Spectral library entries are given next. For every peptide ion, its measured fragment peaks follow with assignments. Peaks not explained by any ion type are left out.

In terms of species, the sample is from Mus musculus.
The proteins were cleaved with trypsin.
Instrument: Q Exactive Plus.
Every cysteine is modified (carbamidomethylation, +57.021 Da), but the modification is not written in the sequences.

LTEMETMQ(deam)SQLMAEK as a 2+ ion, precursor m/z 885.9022
MZ=129.1021|INT=0.479 <y1-H2O>,
MZ=130.0863|INT=0.157 <y1-NH3>,
MZ=147.1126|INT=0.712 <y1>,
MZ=187.1440|INT=0.451 <a2>,
MZ=197.1279|INT=1.000 <b2-H2O>,
MZ=213.0865|INT=0.111 <int. TE-H2O>,
MZ=215.1389|INT=0.371 <b2>,
MZ=231.0974|INT=0.444 <int. TE>,
MZ=243.0796|INT=0.172 <int. EM-H2O>,
MZ=258.1454|INT=0.137 <y2-H2O>,
MZ=261.0900|INT=0.375 <int. EM>,
MZ=276.1558|INT=0.315 <y2>,
MZ=326.1703|INT=0.885 <b3-H2O>,
MZ=344.1270|INT=0.147 <int. TEM-H2O>,
MZ=344.1811|INT=0.482 <b3>,
MZ=347.1926|INT=0.649 <y3>,
MZ=362.1389|INT=0.284 <int. TEM>,
MZ=478.2335|INT=0.652 <y4>,
MZ=491.1837|INT=0.130 <int. TEME>,
MZ=591.3163|INT=0.416 <y5>,
MZ=719.3771|INT=0.101 <y6>,
MZ=806.4090|INT=0.679 <y7>,
MZ=917.4305|INT=0.109 <y8-H2O>,
MZ=935.4460|INT=0.763 <y8>,
MZ=1066.4944|INT=0.762 <y9>,
MZ=1167.5350|INT=0.908 <y10>,
MZ=1296.5748|INT=0.562 <y11>,
MZ=1427.6210|INT=0.383 <y12>
Probability correct: 99%

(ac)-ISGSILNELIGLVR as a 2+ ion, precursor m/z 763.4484
MZ=128.1071|INT=0.447 <a1>,
MZ=175.1187|INT=0.269 <y1>,
MZ=201.1236|INT=0.146 <int. SI>,
MZ=215.1393|INT=0.160 <a2>,
MZ=225.1224|INT=0.299 <b2-H2O>,
MZ=243.1333|INT=0.146 <b2>,
MZ=274.1878|INT=0.085 <y2>,
MZ=282.1448|INT=0.103 <b3-H2O>,
MZ=300.1569|INT=0.151 <b3>,
MZ=369.1758|INT=0.852 <b4-H2O>,
MZ=387.1883|INT=0.500 <b4>,
MZ=444.2923|INT=0.497 <y4>,
MZ=482.2607|INT=0.445 <b5-H2O>,
MZ=557.3708|INT=0.142 <y5>,
MZ=670.4617|INT=0.281 <y6>,
MZ=799.5058|INT=0.137 <y7>,
MZ=856.4313|INT=0.096 <b8>,
MZ=913.5557|INT=0.813 <y8>,
MZ=1026.6292|INT=1.000 <y9>,
MZ=1283.7675|INT=0.249 <y12>,
MZ=1370.7917|INT=0.161 <y13>
Probability correct: 90%

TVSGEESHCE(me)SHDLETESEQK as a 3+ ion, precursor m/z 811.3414
MZ=173.1283|INT=1.000 <a2>,
MZ=201.1233|INT=0.238 <b2>,
MZ=217.0816|INT=0.017 <int. ES>,
MZ=257.1611|INT=0.059 <y2-H2O>,
MZ=258.1450|INT=0.081 <y2-NH3>,
MZ=275.1711|INT=0.060 <y2>,
MZ=288.1551|INT=0.023 <b3>,
MZ=327.1660|INT=0.017 <b4-H2O>,
MZ=474.2214|INT=0.016 <b5>,
MZ=491.2447|INT=0.112 <y4>,
MZ=620.2879|INT=0.057 <y5>,
MZ=721.3351|INT=0.092 <y6>,
MZ=850.3781|INT=0.061 <y7>,
MZ=915.3790|INT=0.024 <y15 2+>,
MZ=963.4649|INT=0.094 <y8>,
MZ=979.9056|INT=0.019 <y16 2+>,
MZ=1078.4926|INT=0.103 <y9>,
MZ=1116.4545|INT=0.113 <y19 2+>,
MZ=1302.5852|INT=0.053 <y11>,
MZ=1605.6653|INT=0.027 <y13>
Probability correct: 85%